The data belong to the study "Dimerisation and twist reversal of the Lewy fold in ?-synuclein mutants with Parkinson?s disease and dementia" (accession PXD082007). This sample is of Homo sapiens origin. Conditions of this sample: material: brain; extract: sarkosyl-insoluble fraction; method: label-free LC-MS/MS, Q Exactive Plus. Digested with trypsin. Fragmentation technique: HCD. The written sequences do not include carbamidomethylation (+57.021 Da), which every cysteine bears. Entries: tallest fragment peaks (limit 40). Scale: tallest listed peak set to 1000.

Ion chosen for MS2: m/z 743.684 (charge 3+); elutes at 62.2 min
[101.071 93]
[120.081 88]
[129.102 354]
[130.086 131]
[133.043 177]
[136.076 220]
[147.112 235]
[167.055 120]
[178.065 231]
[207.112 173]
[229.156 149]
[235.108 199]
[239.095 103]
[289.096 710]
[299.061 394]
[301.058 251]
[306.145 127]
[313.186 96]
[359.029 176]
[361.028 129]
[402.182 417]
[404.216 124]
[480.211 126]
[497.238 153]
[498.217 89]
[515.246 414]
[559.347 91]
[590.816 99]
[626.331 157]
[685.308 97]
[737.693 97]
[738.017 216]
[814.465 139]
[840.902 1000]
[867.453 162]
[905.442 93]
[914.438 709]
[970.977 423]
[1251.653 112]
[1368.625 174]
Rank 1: CQIFPSKPVSREDQCSYK (prob. 90%)
Modifications: only the fixed ones
Chemical formula: C95H149N27O31S2
Calculated monoisotopic mass: 2228.0354 Da
Intensity explained: 57%
Protein's organism: Homo sapiens
Order not fixed by the main ion series: C1-Q2, P5-K7, P8-Y17
Identified fragments: 840.902 is y14++; 289.096 is b2+; 914.438 is y15++; 970.977 is y16++; 402.182 is b3+; 129.102 is y1-H2O+; 147.112 is y1+; 136.076 is Y immonium; 738.017 is prec-NH3+++; 133.043 is a1+; 1368.625 is y11+; 130.086 is y1-NH3+; 313.186 is int PSK; 905.442 is y15-H2O++; 101.071 is Q immonium; 120.081 is F immonium